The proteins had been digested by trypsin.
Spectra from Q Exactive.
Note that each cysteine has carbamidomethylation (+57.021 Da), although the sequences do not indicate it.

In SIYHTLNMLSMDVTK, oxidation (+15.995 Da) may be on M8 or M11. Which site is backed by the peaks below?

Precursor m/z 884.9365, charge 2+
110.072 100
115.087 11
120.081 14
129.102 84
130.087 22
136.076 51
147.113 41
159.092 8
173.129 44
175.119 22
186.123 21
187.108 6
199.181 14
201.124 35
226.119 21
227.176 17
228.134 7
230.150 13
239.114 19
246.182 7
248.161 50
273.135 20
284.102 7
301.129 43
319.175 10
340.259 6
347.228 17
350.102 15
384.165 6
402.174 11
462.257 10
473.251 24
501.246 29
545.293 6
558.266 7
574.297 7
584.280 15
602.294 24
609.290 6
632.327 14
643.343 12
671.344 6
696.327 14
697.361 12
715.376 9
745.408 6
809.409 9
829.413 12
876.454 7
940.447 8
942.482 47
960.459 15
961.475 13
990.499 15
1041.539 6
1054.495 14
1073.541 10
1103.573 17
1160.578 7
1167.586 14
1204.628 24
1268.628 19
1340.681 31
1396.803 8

It is M11, and not M8, that fits y6 at 696.327, b8 at 960.459 and b9 at 1073.541. Site: M11. Peptide: SIYHTLNMLSM[+15.9949]DVTK.

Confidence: 0.99
Peak labels: {"immonium H": 110.072, "y1-H2O": 129.102, "immonium Y": 136.076, "y2": 248.161, "a2": 173.129, "int. YH": 301.129, "y1": 147.113, "b2": 201.124, "b4": 501.246, "y11-CH4SO": 1204.628, "a4": 473.251, "b5": 602.294, "y1-NH3": 130.087, "int. YH-CO": 273.135, "y11": 1268.628, "int. HT": 239.114, "y10-CH4SO": 1103.573, "y3": 347.228, "int. SM[+15.9949]D": 350.102, "b8": 960.459, "y9-CH4SO": 990.499, "y6": 696.327, "y6-CH4SO": 632.327, "y9": 1054.495, "y10": 1167.586, "y2-H2O": 230.150, "b7": 829.413, "b6-H2O": 697.361, "b9": 1073.541, "y4": 462.257, "y7": 809.409, "b6": 715.376, "y8": 940.447, "y8-CH4SO": 876.454, "b10": 1160.578, "int. LN": 228.134, "a5": 574.297, "y5-CH4SO": 545.293, "y5": 609.290, "y7-CH4SO": 745.408}